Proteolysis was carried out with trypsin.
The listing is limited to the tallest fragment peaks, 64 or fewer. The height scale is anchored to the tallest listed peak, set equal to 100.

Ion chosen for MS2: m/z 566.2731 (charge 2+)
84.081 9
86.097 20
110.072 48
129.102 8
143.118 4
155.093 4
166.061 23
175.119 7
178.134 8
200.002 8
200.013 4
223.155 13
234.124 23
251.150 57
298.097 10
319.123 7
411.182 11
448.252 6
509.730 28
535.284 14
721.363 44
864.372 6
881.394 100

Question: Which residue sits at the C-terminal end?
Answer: Arginine, R.

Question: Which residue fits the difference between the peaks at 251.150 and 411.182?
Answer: Subtraction gives 160.032, which matches the residue mass of cysteine (C) with carbamidomethylation (160.031).

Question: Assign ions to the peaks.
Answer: 175.119 [y1], 448.252 [y4], 535.284 [y5], 721.363 [y6], 881.394 [y7], 509.730 [y8^2], 251.150 [b2], 411.182 [b3], 864.372 [y7-NH3], 223.155 [a2], 298.097 [internal HC[+57.0215]], 86.097 [imm. L/I], 110.072 [imm. H]

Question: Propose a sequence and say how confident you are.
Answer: LHC[+57.0215]WSVSSR - 0.99

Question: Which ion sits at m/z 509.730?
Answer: The m/z 509.730 peak is y8^2, meaning the last 8 residues (HCWSVSSR), charge 2+.

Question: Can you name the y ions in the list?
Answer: y1, y4, y5, y6, y7 and y8.

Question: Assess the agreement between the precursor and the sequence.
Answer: The error is +2.2 ppm relative to the theoretical m/z of 566.2718.

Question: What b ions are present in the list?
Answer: b2 and b3.